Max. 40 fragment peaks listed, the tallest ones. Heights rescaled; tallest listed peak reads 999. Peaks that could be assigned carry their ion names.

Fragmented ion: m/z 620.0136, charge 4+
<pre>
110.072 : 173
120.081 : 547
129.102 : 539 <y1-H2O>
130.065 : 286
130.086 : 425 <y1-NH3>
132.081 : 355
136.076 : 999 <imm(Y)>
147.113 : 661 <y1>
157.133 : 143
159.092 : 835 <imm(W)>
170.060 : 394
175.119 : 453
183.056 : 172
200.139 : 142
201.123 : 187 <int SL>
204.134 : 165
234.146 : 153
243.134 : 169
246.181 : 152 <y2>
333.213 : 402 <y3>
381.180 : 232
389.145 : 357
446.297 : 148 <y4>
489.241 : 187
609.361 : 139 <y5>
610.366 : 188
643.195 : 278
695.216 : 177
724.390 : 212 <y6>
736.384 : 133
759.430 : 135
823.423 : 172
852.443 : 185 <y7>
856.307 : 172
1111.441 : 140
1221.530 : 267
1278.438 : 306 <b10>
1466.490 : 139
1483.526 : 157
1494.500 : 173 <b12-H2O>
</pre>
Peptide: WSC[Carbamidomethyl]YDVQVSDM[Oxidation]SLQDYISVK with a calcium ion in place of two protons (+37.947 Da) (unlocalised) 0.40

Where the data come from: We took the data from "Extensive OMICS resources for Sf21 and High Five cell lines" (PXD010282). Organisms in this study: Spodoptera frugiperda and Trichoplusia ni. Experimental condition: strain: Sf21; material: cells; extract: tryptic peptides, high pH reversed-phase prefractionated; method: MaxQuant Andromeda peak list, HCD FTMS. The proteins were cleaved with trypsin. Fragment peaks have been charge-reduced to 1+ wherever their charge could be determined.